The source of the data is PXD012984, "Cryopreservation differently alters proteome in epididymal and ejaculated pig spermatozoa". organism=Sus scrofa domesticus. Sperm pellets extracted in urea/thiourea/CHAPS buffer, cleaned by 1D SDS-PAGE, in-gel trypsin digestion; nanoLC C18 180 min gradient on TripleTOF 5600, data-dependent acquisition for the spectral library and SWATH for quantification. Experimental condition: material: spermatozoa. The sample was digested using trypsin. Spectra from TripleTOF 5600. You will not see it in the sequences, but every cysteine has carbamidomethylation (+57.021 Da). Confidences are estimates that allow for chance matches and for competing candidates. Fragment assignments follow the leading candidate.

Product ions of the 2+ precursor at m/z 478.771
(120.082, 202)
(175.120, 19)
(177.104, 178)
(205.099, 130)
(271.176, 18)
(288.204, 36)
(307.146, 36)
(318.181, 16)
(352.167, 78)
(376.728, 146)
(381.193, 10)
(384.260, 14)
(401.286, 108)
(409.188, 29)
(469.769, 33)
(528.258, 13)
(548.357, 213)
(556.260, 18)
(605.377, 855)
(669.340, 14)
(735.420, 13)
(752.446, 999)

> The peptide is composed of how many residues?
Peptide length = 8 residues.

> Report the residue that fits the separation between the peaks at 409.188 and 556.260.
Gap of 147.072 observed, consistent with residue mass 147.068 for phenylalanine (F).

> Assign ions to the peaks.
* 752.446 = y6
* 605.377 = y5
* 548.357 = y4
* 120.082 = imm(F)
* 177.104 = a2
* 376.728 = y6^2+
* 205.099 = b2
* 401.286 = y3
* 352.167 = b3
* 288.204 = y2
* 469.769 = p-18^2+
* 409.188 = b4
* 175.120 = y1
* 271.176 = y2-17
* 556.260 = b5
* 318.181 = int(GFL)
* 384.260 = y3-17
* 669.340 = b6
* 735.420 = y6-17
* 381.193 = a4

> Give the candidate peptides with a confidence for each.
GFFGFLLR, high

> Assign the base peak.
The peak at m/z 752.446 comes from y6, that is, the last 6 residues (FGFLLR), charge 1+.

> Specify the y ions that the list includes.
y1, y2, y3, y4, y5 and y6.

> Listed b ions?
b2, b3, b4, b5 and b6.